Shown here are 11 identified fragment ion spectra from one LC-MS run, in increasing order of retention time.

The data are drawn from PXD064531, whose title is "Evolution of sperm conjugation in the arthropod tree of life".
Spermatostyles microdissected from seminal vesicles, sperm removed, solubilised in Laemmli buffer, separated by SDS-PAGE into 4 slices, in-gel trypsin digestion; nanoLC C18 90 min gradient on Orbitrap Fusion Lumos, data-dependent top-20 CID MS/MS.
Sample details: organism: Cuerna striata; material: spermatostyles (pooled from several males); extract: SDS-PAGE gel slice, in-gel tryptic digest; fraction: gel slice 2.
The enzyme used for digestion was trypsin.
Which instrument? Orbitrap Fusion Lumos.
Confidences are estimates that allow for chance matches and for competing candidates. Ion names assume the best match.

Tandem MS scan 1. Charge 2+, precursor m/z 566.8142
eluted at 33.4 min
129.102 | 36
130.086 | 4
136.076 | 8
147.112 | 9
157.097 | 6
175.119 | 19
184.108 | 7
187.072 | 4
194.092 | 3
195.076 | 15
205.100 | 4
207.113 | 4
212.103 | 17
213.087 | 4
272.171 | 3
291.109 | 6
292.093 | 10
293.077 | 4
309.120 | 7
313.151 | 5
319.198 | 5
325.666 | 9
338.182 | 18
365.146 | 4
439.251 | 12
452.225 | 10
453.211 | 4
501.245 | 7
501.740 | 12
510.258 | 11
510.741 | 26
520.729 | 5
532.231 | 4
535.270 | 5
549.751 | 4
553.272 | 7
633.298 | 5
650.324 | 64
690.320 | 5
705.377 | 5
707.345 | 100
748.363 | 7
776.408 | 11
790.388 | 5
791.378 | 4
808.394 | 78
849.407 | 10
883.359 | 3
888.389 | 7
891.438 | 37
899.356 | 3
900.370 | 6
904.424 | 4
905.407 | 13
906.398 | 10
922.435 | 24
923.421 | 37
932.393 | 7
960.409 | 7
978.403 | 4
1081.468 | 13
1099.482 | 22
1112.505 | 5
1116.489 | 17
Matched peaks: y1 147.112; y3 319.198; y5 535.270; y7 705.377; y8 776.408; y9 891.438; y1-18 129.102; y1-17 130.086
Top hit: LKDAGITDTAK
Reliability: fairly confident, 90%
Bonds covered: 6 of 10; Precursor neutral mass: 1131.614 Da; Residues whose order the peaks leave open: L1-K2, G5-I6, T7-D8, T9-A10
Probably mixed in: NPNTGPTNYR, 2+, precursor 567.27. Ions: y1 175.119; b2 212.103; y2 338.182; y3 452.225; y4 553.272; y5 650.324; y6 707.345; y7 808.394; y8 922.435

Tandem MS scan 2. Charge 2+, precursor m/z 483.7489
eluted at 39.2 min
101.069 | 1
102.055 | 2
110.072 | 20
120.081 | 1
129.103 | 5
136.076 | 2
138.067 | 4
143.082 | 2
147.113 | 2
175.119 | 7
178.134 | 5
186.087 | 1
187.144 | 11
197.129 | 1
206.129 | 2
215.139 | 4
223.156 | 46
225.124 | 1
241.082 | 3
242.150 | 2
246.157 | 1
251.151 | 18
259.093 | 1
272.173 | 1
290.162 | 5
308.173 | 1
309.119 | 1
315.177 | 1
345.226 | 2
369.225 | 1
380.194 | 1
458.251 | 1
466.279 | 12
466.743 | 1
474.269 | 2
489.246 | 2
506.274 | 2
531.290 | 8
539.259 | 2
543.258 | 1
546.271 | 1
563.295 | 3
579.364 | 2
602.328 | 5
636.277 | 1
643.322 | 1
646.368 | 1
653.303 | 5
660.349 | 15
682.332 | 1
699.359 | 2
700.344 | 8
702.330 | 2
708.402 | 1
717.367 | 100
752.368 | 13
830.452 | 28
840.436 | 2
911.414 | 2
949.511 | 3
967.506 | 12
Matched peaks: y1 175.119; y2 272.173; y3 369.225; y4 466.279; y5 579.364; y6 708.402; b2 259.093; b2-18 241.082; a1 102.055
Top hit: EEELPPPR
Reliability: fairly confident, 90%
Bonds covered: 6 of 7; Precursor neutral mass: 965.483 Da; Residues whose order the peaks leave open: none
Probably mixed in: HIGPGPAYR, 2+, precursor 484.26. Ions: b2 251.151; b3 308.173; y4 506.274; y5 563.295; y6 660.349; y7 717.367; y8 830.452

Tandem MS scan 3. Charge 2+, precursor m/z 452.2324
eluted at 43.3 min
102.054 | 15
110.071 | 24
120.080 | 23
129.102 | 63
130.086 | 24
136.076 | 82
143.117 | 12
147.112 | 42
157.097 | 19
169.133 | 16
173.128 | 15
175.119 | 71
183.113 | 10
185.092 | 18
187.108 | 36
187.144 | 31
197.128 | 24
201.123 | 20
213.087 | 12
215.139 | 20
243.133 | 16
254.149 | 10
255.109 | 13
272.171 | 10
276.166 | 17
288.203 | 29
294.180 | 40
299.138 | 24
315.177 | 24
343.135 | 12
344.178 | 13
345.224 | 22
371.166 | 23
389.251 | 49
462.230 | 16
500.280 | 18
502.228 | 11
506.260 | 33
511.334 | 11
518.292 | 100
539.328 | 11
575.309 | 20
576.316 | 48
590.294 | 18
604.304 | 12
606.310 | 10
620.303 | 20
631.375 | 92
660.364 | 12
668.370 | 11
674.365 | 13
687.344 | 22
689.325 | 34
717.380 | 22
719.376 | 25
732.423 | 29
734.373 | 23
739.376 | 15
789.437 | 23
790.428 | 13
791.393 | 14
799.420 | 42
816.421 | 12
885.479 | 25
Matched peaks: y1 147.112; y2 294.180; y4 506.260; y5 620.303; y6 719.376; y7 816.421; b2 185.092; y1-18 129.102; y1-17 130.086; a2 157.097; Imm-F 120.080
Top hit: SPVNPDFK
Reliability: confident, 99%
Bonds covered: 6 of 7; Precursor neutral mass: 902.450 Da; Residues whose order the peaks leave open: P5-D6

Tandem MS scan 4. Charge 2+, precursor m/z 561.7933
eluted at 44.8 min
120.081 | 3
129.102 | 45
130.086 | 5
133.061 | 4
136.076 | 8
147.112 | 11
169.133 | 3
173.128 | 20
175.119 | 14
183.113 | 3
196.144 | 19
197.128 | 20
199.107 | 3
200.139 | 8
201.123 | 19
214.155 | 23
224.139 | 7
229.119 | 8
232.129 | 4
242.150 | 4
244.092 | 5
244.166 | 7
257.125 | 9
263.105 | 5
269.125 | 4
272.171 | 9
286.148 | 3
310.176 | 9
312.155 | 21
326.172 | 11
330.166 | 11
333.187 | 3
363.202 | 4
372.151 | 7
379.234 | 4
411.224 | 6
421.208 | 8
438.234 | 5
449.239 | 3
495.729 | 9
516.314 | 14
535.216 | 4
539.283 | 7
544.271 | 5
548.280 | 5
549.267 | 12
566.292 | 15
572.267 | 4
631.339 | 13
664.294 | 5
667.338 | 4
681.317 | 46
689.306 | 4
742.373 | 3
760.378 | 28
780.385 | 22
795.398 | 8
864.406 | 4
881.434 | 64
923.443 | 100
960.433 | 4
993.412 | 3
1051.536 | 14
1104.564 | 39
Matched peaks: y1 175.119; y4 516.314; y5 631.339; y6 760.378; y7 923.443; y8 1051.536; b2 200.139; b3 363.202; y2-18 286.148; y6-18 742.373; b2-17 183.113; b6-17 689.306; internal KYE 421.208; Imm-Y 136.076
Top hit: AKYEDVIER
Reliability: confident, 99%
Bonds covered: 6 of 8; Precursor neutral mass: 1121.572 Da; Residues whose order the peaks leave open: V6-E8

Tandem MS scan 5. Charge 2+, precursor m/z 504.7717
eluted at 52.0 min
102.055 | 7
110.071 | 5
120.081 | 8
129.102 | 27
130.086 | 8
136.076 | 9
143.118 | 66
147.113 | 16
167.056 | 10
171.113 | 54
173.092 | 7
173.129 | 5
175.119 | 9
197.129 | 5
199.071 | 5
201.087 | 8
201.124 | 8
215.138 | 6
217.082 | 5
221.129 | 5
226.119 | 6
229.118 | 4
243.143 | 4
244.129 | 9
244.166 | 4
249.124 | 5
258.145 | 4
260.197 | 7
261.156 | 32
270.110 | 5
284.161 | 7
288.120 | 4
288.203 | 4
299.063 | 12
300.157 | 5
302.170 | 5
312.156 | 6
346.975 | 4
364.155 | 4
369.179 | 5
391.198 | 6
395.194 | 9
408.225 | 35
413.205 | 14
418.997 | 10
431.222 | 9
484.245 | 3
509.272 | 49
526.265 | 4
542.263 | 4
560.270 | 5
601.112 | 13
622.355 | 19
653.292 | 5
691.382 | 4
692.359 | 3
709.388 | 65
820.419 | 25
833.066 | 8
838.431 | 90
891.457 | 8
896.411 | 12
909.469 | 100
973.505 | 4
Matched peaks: y1 147.113; y2 261.156; y3 408.225; y4 509.272; y5 622.355; y6 709.388; y7 838.431; y8 909.469; b2 171.113; b3 300.157; y1-18 129.102; y1-17 130.086; y2-18 243.143; y2-17 244.129; y3-17 391.198; y6-18 691.382; y6-17 692.359; y7-18 820.419; y8-18 891.457; b4-18 369.179; a2 143.118; internal AE-28 173.092; internal SL-28 173.129; internal LT-18 197.129; internal ES-18 199.071; internal AE 201.087; internal SL 201.124; internal LT 215.138; internal ES 217.082; internal TF-28 221.129; internal TF 249.124; internal AES-18 270.110; internal SLT-18 284.161; internal AES 288.120; internal SLT 302.170; Imm-E 102.055; Imm-F 120.081
Top hit: VAESLTFNK
Reliability: confident, 99%
Bonds covered: 8 of 8; Precursor neutral mass: 1007.529 Da; Residues whose order the peaks leave open: none

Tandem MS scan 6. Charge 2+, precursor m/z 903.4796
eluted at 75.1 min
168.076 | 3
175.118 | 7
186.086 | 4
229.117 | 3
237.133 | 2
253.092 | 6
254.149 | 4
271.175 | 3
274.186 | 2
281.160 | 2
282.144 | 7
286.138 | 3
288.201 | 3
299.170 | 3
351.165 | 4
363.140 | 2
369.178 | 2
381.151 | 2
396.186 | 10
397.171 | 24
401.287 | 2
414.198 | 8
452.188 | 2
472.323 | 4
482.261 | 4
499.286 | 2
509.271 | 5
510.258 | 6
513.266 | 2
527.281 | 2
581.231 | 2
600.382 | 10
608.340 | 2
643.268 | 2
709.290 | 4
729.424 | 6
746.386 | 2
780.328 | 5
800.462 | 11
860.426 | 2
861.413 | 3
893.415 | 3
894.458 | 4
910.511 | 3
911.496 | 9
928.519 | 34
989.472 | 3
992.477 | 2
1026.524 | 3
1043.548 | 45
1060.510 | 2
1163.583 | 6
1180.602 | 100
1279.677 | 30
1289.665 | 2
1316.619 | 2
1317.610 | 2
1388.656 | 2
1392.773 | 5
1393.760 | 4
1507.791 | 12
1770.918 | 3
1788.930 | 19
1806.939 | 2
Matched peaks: y1 175.118; y2 288.201; y3 401.287; y4 472.323; y5 600.382; y6 729.424; y7 800.462; y8 928.519; y9 1043.548; y10 1180.602; y11 1279.677; y12 1392.773; y13 1507.791; b2 186.086; b3 299.170; b4 414.198; b5 527.281; y8-18 910.511; y8-17 911.496; y9-17 1026.524; y9-18^2+ 513.266; y10-17 1163.583; b2-18 168.076; b3-18 281.160; b3-17 282.144; b4-18 396.186; b4-17 397.171; b5-18 509.271; b5-17 510.258; b6-18 608.340; b7-17 746.386; b8-18 860.426; b8-17 861.413; b9-17 989.472; b10-17 1060.510; b12-18 1316.619; b12-17 1317.610; b13-17 1388.656; a3 271.175; a5 499.286; internal ID 229.117; internal VH 237.133; internal HD 253.092; internal GID 286.138; internal HDQ 381.151; internal HDQA 452.188
Top hit: QGIDLVHDQAEQAILR
Reliability: confident, 99%
Bonds covered: 14 of 15; Precursor neutral mass: 1804.945 Da; Residues whose order the peaks leave open: Q1-G2

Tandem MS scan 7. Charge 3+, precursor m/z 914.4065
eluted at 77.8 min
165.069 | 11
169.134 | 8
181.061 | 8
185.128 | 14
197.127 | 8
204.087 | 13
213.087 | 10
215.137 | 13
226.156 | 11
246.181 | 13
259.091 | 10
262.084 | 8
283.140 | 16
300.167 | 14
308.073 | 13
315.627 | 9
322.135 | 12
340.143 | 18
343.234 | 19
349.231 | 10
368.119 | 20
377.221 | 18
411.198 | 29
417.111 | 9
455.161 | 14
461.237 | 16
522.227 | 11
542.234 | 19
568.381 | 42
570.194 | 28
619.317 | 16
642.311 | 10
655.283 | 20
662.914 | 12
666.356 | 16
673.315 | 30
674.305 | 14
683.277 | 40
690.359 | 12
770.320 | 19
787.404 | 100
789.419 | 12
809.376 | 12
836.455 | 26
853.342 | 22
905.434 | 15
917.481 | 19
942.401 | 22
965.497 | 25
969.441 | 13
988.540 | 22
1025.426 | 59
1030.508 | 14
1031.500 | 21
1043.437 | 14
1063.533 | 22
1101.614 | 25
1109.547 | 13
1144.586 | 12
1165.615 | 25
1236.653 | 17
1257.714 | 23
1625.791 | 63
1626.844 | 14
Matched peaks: y2 246.181; y3 377.221; y5 619.317; y6 690.359; y7 787.404; y9 1063.533; b3 340.143; b5 570.194; b6 683.277; b7 770.320; b9 942.401; b10 1043.437; b10^2+ 522.227; b3-18 322.135; b8-18 853.342; b10-18 1025.426; a6 655.283; internal PAN 283.140; internal HDD 368.119; internal PANQ 411.198; internal PANQM 542.234
Top hit: AMHDDLSTATITNM[Oxidation]C[Carbamidomethyl]FEPANQMVK
Reliability: confident, 99%
Bonds covered: 12 of 23; Precursor neutral mass: 2740.198 Da; Residues whose order the peaks leave open: A1-H3, T8-A9, I11-C15, F16-E17, N20-Q21, V23-K24

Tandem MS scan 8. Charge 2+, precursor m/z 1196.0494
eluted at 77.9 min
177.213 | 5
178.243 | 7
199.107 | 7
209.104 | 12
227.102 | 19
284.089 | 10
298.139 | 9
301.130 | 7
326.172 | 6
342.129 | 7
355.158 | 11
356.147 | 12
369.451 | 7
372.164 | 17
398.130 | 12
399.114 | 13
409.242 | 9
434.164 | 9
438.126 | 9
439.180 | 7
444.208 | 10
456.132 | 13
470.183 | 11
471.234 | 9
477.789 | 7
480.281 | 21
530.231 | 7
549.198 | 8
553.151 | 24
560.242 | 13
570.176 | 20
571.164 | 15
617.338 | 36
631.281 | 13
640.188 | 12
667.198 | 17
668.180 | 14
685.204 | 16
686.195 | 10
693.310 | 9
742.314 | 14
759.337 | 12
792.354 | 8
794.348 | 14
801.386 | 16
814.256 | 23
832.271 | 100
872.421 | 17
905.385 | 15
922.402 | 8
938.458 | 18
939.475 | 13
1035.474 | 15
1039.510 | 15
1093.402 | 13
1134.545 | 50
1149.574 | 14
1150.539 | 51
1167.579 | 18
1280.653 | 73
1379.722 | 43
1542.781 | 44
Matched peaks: y3 409.242; y4 480.281; y5 617.338; y8 938.458; y9 1039.510; y10 1167.579; y11 1280.653; y12 1379.722; y13 1542.781; y10-18 1149.574; y10-17 1150.539; b3-17 284.089; b4-18 398.130; b4-17 399.114; b5-17 456.132; b6-18 570.176; b6-17 571.164; b7-17 685.204; b8-17 832.271; b10-18 1093.402; internal HA 209.104; internal YH 301.130; internal YHA 372.164; internal GDNF 434.164; internal HAYV 471.234
Top hit: QGDDGDNFYVIQTGTYHAYVK
Reliability: fairly confident, 90%
Bonds covered: 9 of 20; Precursor neutral mass: 2390.084 Da; Residues whose order the peaks leave open: Q1-F8, G14-Y16, Y19-K21

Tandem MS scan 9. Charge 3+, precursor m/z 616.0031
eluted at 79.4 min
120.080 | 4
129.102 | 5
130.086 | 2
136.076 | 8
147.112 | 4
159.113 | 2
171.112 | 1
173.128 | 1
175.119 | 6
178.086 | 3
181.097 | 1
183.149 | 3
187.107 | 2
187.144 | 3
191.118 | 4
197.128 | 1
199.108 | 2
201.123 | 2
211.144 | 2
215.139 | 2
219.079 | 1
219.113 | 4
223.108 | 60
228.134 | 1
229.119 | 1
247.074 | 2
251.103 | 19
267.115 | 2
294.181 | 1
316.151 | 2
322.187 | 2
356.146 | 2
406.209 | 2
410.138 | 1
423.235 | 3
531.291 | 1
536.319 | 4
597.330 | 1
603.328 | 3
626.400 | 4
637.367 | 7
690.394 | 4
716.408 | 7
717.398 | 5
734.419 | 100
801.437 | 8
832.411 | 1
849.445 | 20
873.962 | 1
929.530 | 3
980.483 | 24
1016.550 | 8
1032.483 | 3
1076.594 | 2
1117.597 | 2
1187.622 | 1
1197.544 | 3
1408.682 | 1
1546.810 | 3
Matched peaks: y1 147.112; y7 801.437; y8 929.530; y9 1076.594; y13 1546.810; y15^2+ 873.962; b2 187.107; y1-18 129.102; y1-17 130.086; y4-17^2+ 215.139; y10-17 1187.622; a2 159.113; Imm-F 120.080
Top hit: VSLDVQQFKPEELSVK
Reliability: fairly confident, 90%
Bonds covered: 7 of 15; Precursor neutral mass: 1844.987 Da; Residues whose order the peaks leave open: D4-Q7, P10-V15
Probably mixed in: SYMDPTLTFR, 2+, precursor 615.80. Ions: y1 175.119; b2 251.103; y2 322.187; y3 423.235; y4 536.319; y5 637.367; y6 734.419; y7 849.445; y8 980.483

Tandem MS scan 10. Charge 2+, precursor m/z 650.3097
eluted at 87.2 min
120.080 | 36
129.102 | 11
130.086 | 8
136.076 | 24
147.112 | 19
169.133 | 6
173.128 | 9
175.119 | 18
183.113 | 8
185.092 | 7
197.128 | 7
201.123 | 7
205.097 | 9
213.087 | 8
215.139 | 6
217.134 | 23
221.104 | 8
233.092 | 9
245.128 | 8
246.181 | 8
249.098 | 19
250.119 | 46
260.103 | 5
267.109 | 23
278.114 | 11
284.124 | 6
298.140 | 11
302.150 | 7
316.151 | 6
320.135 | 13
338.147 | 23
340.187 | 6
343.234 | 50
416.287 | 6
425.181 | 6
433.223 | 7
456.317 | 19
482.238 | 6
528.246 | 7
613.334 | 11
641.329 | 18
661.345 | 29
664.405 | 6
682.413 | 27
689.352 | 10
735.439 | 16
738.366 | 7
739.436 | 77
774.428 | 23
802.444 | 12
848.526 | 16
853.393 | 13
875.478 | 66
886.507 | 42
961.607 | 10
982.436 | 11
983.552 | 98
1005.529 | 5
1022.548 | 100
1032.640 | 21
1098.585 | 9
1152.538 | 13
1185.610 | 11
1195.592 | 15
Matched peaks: y1 147.112; y2 246.181; y6 738.366; y7 853.393; y8 982.436; y10 1152.538; b2 205.097; y1-18 129.102; y1-17 130.086; Imm-F 120.080; Imm-Y 136.076
Top hit: FGLEDVDDYVK
Reliability: fairly confident, 90%
Bonds covered: 7 of 10; Precursor neutral mass: 1298.605 Da; Residues whose order the peaks leave open: V6-Y9
Probably mixed in: LSDPFGPELPVK, 2+, precursor 649.85. Ions: b2 201.123; b3 316.151; y3 343.234; y4 456.317; y6 682.413; y7 739.436; y8 886.507; y9 983.552; y10 1098.585; y11 1185.610

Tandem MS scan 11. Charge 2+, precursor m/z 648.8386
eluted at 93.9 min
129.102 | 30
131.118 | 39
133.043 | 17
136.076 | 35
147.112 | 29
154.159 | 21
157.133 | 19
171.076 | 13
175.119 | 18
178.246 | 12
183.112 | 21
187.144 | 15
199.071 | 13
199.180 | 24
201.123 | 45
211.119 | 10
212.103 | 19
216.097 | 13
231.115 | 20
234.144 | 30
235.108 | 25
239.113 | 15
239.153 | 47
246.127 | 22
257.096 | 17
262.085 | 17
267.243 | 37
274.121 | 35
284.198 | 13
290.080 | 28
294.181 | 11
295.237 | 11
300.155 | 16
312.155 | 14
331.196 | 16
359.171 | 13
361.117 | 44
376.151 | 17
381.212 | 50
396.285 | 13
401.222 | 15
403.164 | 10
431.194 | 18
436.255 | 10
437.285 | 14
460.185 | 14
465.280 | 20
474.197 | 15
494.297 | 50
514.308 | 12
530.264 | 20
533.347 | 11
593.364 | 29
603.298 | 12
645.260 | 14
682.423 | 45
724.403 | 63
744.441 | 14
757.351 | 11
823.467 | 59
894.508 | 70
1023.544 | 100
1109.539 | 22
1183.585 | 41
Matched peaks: y1 147.112; y2 234.144; y3 381.212; y4 494.297; y5 593.364; y6 724.403; y7 823.467; y8 894.508; y9 1023.544; y10 1183.585; b2 274.121; b3 403.164; b4 474.197; y1-18 129.102; a2 246.127; internal EAV 300.155; internal C[Carbamidomethyl]EA 361.117; internal AVMV 401.222; internal EAVM 431.194; internal C[Carbamidomethyl]EAV 460.185; Imm-C(cam) 133.043
Top hit: IC[Carbamidomethyl]EAVMVLFSK
Reliability: confident, 99%
Bonds covered: 10 of 10; Precursor neutral mass: 1295.663 Da; Residues whose order the peaks leave open: none